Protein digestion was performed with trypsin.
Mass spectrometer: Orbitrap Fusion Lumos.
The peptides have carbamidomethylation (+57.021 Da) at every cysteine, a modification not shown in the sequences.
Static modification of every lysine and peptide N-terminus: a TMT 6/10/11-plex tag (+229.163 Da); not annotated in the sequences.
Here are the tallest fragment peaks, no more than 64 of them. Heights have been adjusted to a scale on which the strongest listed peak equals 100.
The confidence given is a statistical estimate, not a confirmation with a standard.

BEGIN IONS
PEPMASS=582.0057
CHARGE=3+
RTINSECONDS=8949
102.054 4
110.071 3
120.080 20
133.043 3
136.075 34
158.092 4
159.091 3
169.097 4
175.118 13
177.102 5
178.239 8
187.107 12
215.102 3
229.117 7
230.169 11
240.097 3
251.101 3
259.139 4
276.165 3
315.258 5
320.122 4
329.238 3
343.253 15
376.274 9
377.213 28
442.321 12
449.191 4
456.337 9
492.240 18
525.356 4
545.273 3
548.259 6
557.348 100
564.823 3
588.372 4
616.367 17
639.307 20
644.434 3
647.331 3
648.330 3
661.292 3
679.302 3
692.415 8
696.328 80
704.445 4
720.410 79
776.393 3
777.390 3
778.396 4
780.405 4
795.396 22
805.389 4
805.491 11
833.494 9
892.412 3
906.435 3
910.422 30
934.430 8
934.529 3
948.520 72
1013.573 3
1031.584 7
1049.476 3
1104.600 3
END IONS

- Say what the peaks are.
  y1 +R 175.118; y6 704.445; y7 +T 805.491; y8 +E 934.529; y9 +P 1031.584; y10++ +P 564.823; b1 +L 343.253; b2 +L 456.337; b3 +C 616.367; y1-NH3 158.092; y9-H2O 1013.573; a1 315.258; a3 588.372; imm(E) 102.054; imm(F) 120.080; imm(C(cam)) 133.043; tag ion 230.169

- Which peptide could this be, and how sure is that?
  1) LLCPPETGLFLVR | 0.99
Looks chimeric with: LVDYLDVGFDTTR [z=3] - y2 276.165; y3 377.213; b2 442.321; y4 492.240; b3 557.348; y5 639.307; y6 696.328; b4 720.410; y7 795.396; b5 833.494; y8 910.422; b6 948.520